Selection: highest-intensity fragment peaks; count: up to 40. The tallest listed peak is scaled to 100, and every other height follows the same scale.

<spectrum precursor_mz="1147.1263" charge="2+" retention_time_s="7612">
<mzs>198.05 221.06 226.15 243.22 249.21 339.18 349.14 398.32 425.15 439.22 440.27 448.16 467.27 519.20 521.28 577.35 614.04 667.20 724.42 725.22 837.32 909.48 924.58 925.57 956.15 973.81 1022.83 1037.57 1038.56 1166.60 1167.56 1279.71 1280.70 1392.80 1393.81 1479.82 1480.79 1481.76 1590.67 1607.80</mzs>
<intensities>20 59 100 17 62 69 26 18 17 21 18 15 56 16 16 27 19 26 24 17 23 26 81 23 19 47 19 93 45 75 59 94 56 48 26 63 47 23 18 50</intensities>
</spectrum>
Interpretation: TFVPQLQSLLEISIFEVSSR
Confidence: confident, 99%
Not ruled out: none in contention
Mods: none | Chemical formula: C105H169N25O32 | Calculated mass: 2292.2365 Da | Precursor error: +0.7 ppm | Matched intensity: 66%
Fragment annotation:
221.06	a2+
249.21	b2+
349.14	y3+
448.16	y4+
577.35	y5+
724.42	y6+
837.32	y7+
924.58	y8+
925.57	y8+ isotope
973.81	y17++
1037.57	y9+
1038.56	y9+ isotope
1166.60	y10+
1167.56	y10+ isotope
1279.71	y11+
1280.70	y11+ isotope
1392.80	y12+
1393.81	y12+ isotope
1479.82	y13+
1480.79	y13+ isotope
1607.80	y14+

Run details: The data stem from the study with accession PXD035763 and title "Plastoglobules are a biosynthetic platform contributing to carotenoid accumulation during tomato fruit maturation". Origin (species): Solanum lycopersicum. Digestion: trypsin. The measurements were made on Orbitrap Exploris 480. Fragment m/z values are accurate only to about 0.5.